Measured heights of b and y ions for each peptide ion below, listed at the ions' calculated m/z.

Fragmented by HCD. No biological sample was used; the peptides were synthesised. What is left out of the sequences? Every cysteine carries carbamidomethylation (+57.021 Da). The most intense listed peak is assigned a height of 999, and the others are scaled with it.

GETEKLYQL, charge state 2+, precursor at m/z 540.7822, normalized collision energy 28
132.10[685] <y1>
187.07[999] <b2>
260.16[311] <y2>
288.12[192] <b3>
411.21[126] <b7++>
417.16[87] <b4>
423.22[109] <y3>
475.23[54] <b8++>
536.31[42] <y4>
545.26[117] <b5>
658.34[528] <b6>
664.40[279] <y5>
793.45[320] <y6>
821.40[849] <b7>
894.49[880] <y7>
949.46[483] <b8>

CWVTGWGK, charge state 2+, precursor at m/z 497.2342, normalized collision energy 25
147.11[234] <y1>
204.13[247] <y2>
347.12[509] <b2>
446.19[56] <b3>
447.24[194] <y4>
548.28[618] <y5>
647.35[999] <y6>
833.43[68] <y7>

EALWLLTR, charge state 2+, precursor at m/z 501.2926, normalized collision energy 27
175.12[50] <y1>
201.09[284] <b2>
251.67[3] <y4++>
276.17[180] <y2>
314.17[101] <b3>
344.71[116] <y5++>
389.25[516] <y3>
401.25[76] <y6++>
500.25[45] <b4>
502.33[999] <y4>
613.33[13] <b5>
688.41[739] <y5>
726.42[2] <b6>
801.50[258] <y6>
872.54[25] <y7>

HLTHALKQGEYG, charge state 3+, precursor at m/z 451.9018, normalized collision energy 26
239.10[647] <y2>
245.13[541] <b4++>
251.15[228] <b2>
280.65[279] <b5++>
337.19[99] <b6++>
352.20[97] <b3>
401.24[43] <b7++>
433.22[59] <y8++>
465.27[104] <b8++>
489.26[230] <b4>
493.78[114] <b9++>
501.75[48] <y9++>
552.28[44] <y10++>
553.23[25] <y5>
558.30[999] <b10++>
560.29[181] <b5>
608.82[96] <y11++>
639.83[112] <b11++>
673.38[279] <b6>
681.32[223] <y6>
794.40[229] <y7>
801.47[38] <b7>
865.44[219] <y8>

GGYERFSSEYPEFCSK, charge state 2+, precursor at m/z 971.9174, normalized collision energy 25
147.11[51] <y1>
234.14[219] <y2>
394.18[398] <y3>
541.24[445] <y4>
563.26[69] <b5>
767.34[999] <y6>
768.84[173] <y12++>
797.36[53] <b7>
855.35[120] <b14++>
884.39[40] <b8>
898.86[68] <b15++>
930.40[340] <y7>
1013.43[490] <b9>
1146.48[40] <y9>
1176.50[856] <b10>
1402.59[228] <b12>
1549.66[115] <b13>

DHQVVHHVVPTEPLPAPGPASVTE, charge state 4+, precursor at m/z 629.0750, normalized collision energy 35
148.06[834] <y1>
249.11[999] <y2>
253.09[201] <b2>
290.15[5] <b5++>
348.18[19] <y3>
381.15[79] <b3>
427.21[128] <b7++>
435.21[12] <y4>
460.23[16] <b12+++>
476.74[140] <b8++>
480.22[62] <b4>
492.58[14] <b13+++>
526.28[335] <b9++>
530.28[12] <b14+++>
562.63[18] <b15+++>
574.80[27] <b10++>
579.29[80] <b5>
586.31[16] <b16+++>
603.30[49] <y6>
625.33[65] <b11++>
660.32[30] <y7>
689.85[509] <b12++>
716.35[67] <b6>
738.37[110] <b13++>
757.37[175] <y8>
789.41[23] <b23+++>
794.92[181] <b14++>
828.41[18] <y9>
843.44[32] <b15++>
853.41[48] <b7>
878.96[82] <b16++>
925.46[77] <y10>
927.49[15] <b17++>
952.47[83] <b8>
956.00[26] <b18++>
1051.54[327] <b9>

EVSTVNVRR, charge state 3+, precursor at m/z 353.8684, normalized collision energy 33
175.12[999] <y1>
272.67[45] <y4++>
322.20[182] <y5++>
372.73[250] <y6++>
416.24[676] <y7++>
465.78[36] <y8++>
544.33[61] <y4>

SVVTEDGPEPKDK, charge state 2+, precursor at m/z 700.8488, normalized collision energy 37
147.11[61] <y1>
187.11[786] <b2>
262.14[174] <y2>
286.18[149] <b3>
385.71[23] <y7++>
387.22[59] <b4>
390.23[46] <y3>
443.22[19] <y8++>
487.29[999] <y4>
507.74[35] <y9++>
558.26[95] <y10++>
607.80[42] <y11++>
616.33[17] <y5>
631.29[4] <b6>
713.38[118] <y6>
770.40[544] <y7>
885.43[319] <y8>
1014.47[215] <y9>
1115.52[448] <y10>
1214.59[198] <y11>